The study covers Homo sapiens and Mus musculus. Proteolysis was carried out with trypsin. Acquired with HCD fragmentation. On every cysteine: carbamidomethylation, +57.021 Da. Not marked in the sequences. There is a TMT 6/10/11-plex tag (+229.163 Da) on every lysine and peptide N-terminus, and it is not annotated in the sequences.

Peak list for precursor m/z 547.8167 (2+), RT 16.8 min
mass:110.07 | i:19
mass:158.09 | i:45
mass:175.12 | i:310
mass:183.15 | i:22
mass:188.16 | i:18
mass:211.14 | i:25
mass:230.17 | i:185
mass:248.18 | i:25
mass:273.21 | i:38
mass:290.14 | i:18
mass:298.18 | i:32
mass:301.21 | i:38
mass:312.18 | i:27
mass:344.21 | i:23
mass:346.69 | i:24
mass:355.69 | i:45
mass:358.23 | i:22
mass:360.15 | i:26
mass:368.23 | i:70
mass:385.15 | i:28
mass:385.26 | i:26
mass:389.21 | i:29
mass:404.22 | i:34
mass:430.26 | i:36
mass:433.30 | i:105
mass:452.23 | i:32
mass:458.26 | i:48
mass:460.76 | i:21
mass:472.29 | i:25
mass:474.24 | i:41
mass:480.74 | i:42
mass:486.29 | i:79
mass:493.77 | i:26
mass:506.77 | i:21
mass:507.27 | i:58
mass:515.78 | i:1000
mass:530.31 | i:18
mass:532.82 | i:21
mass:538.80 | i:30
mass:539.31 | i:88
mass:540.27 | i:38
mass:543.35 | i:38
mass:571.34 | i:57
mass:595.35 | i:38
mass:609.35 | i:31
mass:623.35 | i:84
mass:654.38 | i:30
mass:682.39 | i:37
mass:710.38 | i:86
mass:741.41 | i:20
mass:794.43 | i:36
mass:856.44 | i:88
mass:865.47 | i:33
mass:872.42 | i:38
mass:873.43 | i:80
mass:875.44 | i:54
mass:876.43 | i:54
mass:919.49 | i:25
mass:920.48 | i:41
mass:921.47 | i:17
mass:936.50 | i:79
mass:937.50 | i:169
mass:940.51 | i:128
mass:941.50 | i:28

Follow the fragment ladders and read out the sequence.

The 2+ precursor ion, m/z 547.8167, has neutral mass 1093.619 Da.

y ions: C-terminus first, starting mass water plus a proton (19.018):
y1 175.12: +156.10 = R
y3 385.26: +210.14 = possibly L/I + P (order not shown)
y4 472.29: +87.03 = S
y5 609.35: +137.06 = H
y7 794.43: +185.08 = possibly A + N, or G + Q (order not shown)
Step from the last y ion to MH+: 300.20 = A with the terminal +229.16

Start at 1.007 (a proton) and follow the b series from the N-terminus:
b1 301.21: +300.20 = A with the terminal +229.16
b2 358.23: +57.02 = G
b3 486.29: +128.06 = Q
b4 623.35: +137.06 = H
b5 710.38: +87.03 = S
Remainder from the last b ion to MH+ minus water: 366.24 = an unread stretch

Partial sequence: AGQHS(210.14 Da)R.

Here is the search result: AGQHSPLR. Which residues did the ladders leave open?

210.14 = PL (calculated 210.137)
The peptide's calculated mass is 1093.620 Da.

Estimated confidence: very high
Fragment matches: 175.12 y1, 230.17 tag ion, 539.31 parent-NH3^2, 710.38 b5, 623.35 b4, 486.29 b3, 368.23 y3-NH3, 355.69 b5^2, 158.09 y1-NH3, 273.21 a1, 595.35 a4, 301.21 b1, 682.39 a5, 794.43 y7, 404.22 b6^2, 609.35 y5, 312.18 b4^2, 385.26 y3, 472.29 y4, 346.69 b5-H2O^2, 358.23 b2, 460.76 b7^2, 110.07 imm(H)